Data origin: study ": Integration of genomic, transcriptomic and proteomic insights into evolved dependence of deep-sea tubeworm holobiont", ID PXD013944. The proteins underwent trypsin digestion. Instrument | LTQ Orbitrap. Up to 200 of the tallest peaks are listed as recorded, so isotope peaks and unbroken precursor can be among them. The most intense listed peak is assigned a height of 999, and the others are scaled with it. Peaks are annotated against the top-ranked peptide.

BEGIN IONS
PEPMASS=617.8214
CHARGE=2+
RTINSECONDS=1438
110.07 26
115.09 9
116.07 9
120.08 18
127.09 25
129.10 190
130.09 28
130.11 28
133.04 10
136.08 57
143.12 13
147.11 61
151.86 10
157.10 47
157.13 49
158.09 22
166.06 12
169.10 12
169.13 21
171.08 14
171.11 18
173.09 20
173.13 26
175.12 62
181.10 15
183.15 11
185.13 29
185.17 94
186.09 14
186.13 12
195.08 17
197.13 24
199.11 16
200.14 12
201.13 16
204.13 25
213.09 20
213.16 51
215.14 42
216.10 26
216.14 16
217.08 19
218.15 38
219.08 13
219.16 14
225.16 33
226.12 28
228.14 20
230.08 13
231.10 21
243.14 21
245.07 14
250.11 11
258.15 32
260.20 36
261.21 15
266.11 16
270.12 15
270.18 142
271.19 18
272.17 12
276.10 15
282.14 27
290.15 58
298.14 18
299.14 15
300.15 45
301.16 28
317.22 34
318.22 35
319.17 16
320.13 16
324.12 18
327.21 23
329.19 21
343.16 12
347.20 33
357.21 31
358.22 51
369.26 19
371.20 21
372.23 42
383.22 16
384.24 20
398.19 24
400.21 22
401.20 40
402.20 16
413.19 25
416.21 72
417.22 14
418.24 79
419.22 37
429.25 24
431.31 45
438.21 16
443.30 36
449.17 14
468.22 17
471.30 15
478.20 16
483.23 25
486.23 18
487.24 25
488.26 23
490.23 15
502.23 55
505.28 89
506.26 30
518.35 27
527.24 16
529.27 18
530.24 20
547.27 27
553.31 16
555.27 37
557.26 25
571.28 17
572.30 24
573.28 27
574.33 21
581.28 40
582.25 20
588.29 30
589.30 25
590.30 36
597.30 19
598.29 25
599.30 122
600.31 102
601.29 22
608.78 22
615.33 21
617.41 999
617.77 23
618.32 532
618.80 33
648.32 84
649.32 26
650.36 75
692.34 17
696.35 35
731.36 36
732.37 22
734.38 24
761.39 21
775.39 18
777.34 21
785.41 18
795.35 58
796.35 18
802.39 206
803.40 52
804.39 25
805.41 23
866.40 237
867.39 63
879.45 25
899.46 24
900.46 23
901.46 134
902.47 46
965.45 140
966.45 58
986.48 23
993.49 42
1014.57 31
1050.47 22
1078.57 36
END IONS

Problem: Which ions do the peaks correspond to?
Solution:
147.11  y1
218.15  y2
347.20  y3
418.24  y4
547.27  y5
648.32  y6
795.35  y7
866.40  y8
965.45  y9
483.23  y9^2
1078.57  y10
157.10  b2
270.18  b3
369.26  b4
130.09  y1-NH3
201.13  y2-NH3
329.19  y3-H2O
401.20  y4-NH3
529.27  y5-H2O
530.24  y5-NH3
731.36  y7-CH4SO
777.34  y7-H2O
802.39  y8-CH4SO
129.10  a2
449.17  AM[Oxidation]TE internal
130.11  a2+i
219.16  y2+i
271.19  b3+i
649.32  y6+i
732.37  y7-CH4SO+i
796.35  y7+i
803.40  y8-CH4SO+i
966.45  y9+i

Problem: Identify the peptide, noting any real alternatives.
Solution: GVIVAM[Oxidation]TEAEAK 99%

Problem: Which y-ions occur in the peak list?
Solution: y1, y2, y3, y4, y5, y6, y7, y8, y9 and y10.

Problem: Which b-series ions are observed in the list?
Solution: b2, b3 and b4.